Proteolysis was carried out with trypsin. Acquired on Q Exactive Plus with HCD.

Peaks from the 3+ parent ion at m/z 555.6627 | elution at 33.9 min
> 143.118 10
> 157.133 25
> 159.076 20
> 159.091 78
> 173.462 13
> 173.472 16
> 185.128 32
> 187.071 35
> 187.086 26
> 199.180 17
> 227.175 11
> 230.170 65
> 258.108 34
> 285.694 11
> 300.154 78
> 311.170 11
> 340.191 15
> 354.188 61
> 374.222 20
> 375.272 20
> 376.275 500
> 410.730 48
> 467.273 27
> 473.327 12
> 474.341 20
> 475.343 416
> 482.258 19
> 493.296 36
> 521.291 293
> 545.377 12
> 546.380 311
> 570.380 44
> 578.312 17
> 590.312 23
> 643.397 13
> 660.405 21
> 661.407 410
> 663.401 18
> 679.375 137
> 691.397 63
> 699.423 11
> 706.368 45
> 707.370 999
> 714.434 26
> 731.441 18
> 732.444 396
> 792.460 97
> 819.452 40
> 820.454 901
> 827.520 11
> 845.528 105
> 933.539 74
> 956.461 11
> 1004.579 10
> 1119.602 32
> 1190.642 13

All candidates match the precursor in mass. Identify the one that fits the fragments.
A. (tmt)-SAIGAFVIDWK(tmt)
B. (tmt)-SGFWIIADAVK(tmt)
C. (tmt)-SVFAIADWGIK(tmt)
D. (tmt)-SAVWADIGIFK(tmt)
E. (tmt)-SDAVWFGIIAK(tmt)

Option B: (tmt)-SGFWIIADAVK(tmt). b and y ions with a match: 1 for A, 14 for B, 4 for C, 1 for D and 1 for E.

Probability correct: 99%
Ion assignments: IA-28 internal = 157.133 | AD-28 internal = 159.076 | imm(W) = 159.091 | IA internal = 185.128 | AD internal = 187.071 | II-28 internal = 199.180 | II internal = 227.175 | intact tag = 230.170 | ADA internal = 258.108 | IAD internal = 300.154 | b2 = 374.222 | y1 = 376.275 | y2 = 475.343 | a3 = 493.296 | b3 = 521.291 | y3 = 546.380 | y4-18 = 643.397 | y4 = 661.407 | a4 = 679.375 | b4 = 707.370 | y5-18 = 714.434 | y5 = 732.444 | a5 = 792.460 | b5 = 820.454 | y6-18 = 827.520 | y6 = 845.528 | b6 = 933.539 | b7 = 1004.579 | b8 = 1119.602 | b9 = 1190.642